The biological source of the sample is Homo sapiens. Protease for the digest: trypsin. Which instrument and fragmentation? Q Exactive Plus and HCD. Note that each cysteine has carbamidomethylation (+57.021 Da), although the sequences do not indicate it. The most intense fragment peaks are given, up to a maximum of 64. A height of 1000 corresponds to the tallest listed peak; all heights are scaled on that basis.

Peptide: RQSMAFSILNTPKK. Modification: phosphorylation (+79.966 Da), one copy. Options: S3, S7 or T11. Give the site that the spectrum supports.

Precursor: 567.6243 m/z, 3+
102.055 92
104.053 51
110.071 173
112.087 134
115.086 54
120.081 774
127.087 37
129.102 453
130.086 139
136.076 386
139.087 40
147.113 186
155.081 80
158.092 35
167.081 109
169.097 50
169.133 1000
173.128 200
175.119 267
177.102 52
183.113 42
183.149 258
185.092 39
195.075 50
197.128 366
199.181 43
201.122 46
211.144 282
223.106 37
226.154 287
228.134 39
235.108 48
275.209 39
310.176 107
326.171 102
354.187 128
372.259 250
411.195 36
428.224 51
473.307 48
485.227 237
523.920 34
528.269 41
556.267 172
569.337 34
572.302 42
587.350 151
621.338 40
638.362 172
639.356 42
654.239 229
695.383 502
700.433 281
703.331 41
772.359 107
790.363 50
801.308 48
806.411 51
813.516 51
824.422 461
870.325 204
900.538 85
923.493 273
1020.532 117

Site = S3; peptide = RQS[Phospho]MAFSILNTPKK. The modification must be on S3, not on S7, to fit b5 at 654.239 and b6 at 801.308. The evidence from y5 at 587.350, b5 at 654.239 and y6 at 700.433 fits S3 and not T11.

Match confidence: 99%
Ions assigned: M immonium = 104.053, R-NH3 immonium = 112.087, F immonium = 120.081, y1-H2O = 129.102, y1-NH3 = 130.086, y1 = 147.113, y2 = 275.209, b3-H3PO4 = 354.187, y3 = 372.259, y4 = 473.307, b4-H3PO4 = 485.227, b5-H3PO4 = 556.267, y5-H2O = 569.337, y5 = 587.350, b5 = 654.239, y6 = 700.433, b6-H3PO4 = 703.331, b7-H3PO4 = 790.363, b6 = 801.308, y7 = 813.516, b7-H2O = 870.325